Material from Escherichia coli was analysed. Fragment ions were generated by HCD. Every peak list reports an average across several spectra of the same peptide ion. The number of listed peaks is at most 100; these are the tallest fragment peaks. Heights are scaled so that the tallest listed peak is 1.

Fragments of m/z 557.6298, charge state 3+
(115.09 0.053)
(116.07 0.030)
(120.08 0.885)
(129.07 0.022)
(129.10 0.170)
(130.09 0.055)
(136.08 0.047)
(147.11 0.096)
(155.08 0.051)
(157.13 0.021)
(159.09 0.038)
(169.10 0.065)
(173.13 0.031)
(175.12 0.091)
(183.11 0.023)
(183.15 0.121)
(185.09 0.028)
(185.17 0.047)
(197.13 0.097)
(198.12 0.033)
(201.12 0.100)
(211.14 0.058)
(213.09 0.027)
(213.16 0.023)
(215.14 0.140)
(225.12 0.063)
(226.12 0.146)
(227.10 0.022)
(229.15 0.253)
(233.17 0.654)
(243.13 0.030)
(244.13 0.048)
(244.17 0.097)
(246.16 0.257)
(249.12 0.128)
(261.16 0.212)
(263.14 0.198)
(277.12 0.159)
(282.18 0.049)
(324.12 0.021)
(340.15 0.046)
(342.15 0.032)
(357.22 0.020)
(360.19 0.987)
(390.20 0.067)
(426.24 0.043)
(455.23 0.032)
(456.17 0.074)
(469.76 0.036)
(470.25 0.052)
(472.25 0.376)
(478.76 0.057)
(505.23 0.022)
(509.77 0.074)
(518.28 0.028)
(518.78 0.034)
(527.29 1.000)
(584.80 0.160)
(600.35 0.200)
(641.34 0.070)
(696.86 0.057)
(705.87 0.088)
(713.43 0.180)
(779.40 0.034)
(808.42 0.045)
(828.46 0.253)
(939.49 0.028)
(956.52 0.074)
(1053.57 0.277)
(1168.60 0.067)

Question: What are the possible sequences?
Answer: LFEIDPQDIKPEAR
Confidence: secure, 99%

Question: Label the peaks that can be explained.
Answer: 175.12 (y(1)) | 246.16 (y(2)) | 472.25 (y(4)) | 600.35 (y(5)) | 713.43 (y(6)) | 357.22 (y(6)++) | 828.46 (y(7)) | 956.52 (y(8)) | 478.76 (y(8)++) | 1053.57 (y(9)) | 527.29 (y(9)++) | 1168.60 (y(10)) | 584.80 (y(10)++) | 641.34 (y(11)++) | 705.87 (y(12)++) | 779.40 (y(13)++) | 261.16 (b(2)) | 390.20 (b(3)) | 455.23 (y(4)-NH3) | 939.49 (y(8)-NH3) | 469.76 (y(8)-H2O++) | 470.25 (y(8)-NH3++) | 518.28 (y(9)-H2O++) | 518.78 (y(9)-NH3++) | 696.86 (y(12)-H2O++) | 233.17 (a(2)) | 185.09 (int DP-CO) | 198.12 (int PQ-CO) | 213.09 (int DP) | 215.14 (int EI-CO) | 225.12 (int EI-H2O) | 226.12 (int PQ) | 227.10 (int PE) | 243.13 (int EI) | 249.12 (int FE-CO) | 277.12 (int FE) | 426.24 (int KPEA) | 456.17 (int DPQD) | 505.23 (int FEID) | 120.08 (Imm-F)

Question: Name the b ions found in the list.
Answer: b2 and b3.

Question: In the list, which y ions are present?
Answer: y1, y2, y4, y5, y6, y7, y8, y9, y10, y11, y12 and y13.

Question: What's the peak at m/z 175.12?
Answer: Assignment for m/z 175.12: y(1), i.e. the last residue (R), charge 1+.